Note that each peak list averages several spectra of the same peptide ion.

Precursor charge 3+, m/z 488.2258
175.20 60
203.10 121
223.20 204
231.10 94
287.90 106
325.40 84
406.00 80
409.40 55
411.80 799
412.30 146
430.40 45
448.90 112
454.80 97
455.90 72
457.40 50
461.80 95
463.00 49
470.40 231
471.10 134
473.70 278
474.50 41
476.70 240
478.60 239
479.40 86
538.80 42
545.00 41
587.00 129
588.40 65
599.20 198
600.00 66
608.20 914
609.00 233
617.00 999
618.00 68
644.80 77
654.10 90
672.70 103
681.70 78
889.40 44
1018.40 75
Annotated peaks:
y1 175.20
a2 203.10
y3 2+ 223.20
b2 231.10
y4 2+ or b3 287.90
y7 3+ 325.40
y10 3+ 411.80
y11 3+ 454.80
y8 2+ 545.00
y9 2+ 588.40
y10-H2O 2+ or y10-NH3 2+ 608.20
y10 2+ 617.00
b11 2+ 644.80
y11 2+ 681.70
b8 889.40
b9 1018.40
Proposed peptides:
1) TEGSDNREENRR, probability 99%
Mods: none
Matched intensity: 57%
Bond coverage: 8 of 11
From protein: Ribonuclease E (rne, P21513)
Position in protein: 630-641
Organism: Escherichia coli

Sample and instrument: The analysed material came from Escherichia coli. Fragmentation was carried out by CID. Fragment m/z values are accurate only to about 0.5.